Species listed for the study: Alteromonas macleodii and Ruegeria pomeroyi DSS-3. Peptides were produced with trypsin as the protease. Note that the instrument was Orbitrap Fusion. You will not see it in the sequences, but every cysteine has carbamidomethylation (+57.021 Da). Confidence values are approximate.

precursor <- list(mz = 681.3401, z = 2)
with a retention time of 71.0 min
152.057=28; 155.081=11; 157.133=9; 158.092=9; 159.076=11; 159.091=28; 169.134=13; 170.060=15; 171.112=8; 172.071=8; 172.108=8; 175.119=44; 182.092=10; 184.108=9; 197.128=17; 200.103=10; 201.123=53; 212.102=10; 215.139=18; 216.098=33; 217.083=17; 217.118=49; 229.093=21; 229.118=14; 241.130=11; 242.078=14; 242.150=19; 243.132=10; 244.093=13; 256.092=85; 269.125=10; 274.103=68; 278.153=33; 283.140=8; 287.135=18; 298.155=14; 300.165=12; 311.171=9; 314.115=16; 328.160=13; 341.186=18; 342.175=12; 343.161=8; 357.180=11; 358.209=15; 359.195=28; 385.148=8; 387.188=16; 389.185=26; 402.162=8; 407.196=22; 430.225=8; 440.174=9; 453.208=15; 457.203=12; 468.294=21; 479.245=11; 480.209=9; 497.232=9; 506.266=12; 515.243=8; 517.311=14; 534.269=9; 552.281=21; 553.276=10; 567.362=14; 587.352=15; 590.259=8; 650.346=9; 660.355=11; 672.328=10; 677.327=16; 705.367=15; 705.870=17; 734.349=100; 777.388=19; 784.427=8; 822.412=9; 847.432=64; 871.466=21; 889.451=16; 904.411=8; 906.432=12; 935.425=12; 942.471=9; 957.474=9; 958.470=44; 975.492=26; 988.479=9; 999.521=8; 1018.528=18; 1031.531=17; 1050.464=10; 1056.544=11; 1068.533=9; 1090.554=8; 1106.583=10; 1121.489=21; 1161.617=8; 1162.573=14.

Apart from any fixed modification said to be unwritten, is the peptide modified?
No, none.

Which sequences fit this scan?
GTDIQLGGNVEMK
Probability correct: 99%

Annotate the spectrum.
278.153 = y2 +MK, 407.196 = y3 +E, 506.266 = y4 +V, 677.327 = y6 +GN, 734.349 = y7 +G, 847.432 = y8 +L, 975.492 = y9 +Q, 159.076 = b2 +GT, 274.103 = b3 +D, 387.188 = b4 +I, 515.243 = b5 +Q, 389.185 = y3-H2O, 957.474 = y9-H2O, 958.470 = y9-NH3, 479.245 = y9-H2O++, 256.092 = b3-H2O, 497.232 = b5-H2O, 359.195 = a4, 672.328 = prec-H2O++, 229.093 = internal GGN, 328.160 = internal GGNV, 342.175 = internal LGGN, 343.161 = internal NVE

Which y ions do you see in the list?
y2, y3, y4, y6, y7, y8 and y9.

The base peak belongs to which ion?
Ion y7 is the peak at m/z 734.349: the last 7 residues (GGNVEMK), charge 1+.

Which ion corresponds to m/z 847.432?
The signal at m/z 847.432 is annotated y8: the last 8 residues (LGGNVEMK), charge 1+.

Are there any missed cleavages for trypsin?
Count: 0.